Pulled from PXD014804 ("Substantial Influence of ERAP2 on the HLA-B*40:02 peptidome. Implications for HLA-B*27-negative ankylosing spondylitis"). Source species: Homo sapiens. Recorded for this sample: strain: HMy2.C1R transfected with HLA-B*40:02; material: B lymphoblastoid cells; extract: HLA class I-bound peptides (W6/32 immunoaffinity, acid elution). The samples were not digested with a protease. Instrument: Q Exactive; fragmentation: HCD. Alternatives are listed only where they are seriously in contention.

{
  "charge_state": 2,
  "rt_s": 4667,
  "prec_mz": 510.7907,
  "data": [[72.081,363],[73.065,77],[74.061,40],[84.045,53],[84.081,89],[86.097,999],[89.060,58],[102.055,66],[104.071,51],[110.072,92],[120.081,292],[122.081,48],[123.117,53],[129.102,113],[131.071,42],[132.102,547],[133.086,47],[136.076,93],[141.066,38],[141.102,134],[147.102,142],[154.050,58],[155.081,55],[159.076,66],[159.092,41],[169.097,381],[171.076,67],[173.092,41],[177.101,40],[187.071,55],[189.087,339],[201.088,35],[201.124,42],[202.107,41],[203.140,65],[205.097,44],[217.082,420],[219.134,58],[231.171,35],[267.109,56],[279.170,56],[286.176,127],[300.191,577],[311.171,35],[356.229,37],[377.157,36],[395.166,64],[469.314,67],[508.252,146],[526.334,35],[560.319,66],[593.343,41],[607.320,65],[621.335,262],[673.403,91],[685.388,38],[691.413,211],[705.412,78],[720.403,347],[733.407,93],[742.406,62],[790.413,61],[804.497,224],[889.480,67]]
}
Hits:
1. SEIGKAVGFL (confidence 0.99)
Modified residues: none
Chemical formula: C47H77N11O14
Calculated monoisotopic mass: 1019.5651 Da
Cleavages seen: 5 of 9
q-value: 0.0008
Protein match: Claspin (CLSPN, Q9HAW4)
Position in protein: 704-713
Organism: Homo sapiens
Precursor neutral mass: 1019.567 Da
Peaks accounted for: 72.08 imm. V, 84.05 imm. E-H2O, 84.08 imm. K-NH3, 86.10 imm. L/I, 102.06 imm. E, 120.08 imm. F, 132.10 y(1), 177.10 internal-GF-CO, 189.09 a(2), 205.10 internal-GF, 217.08 b(2), 279.17 y(2), 356.23 internal-GKAV, 685.39 b(7), 691.41 y(7), 742.41 b(8), 804.50 y(8), 889.48 b(9)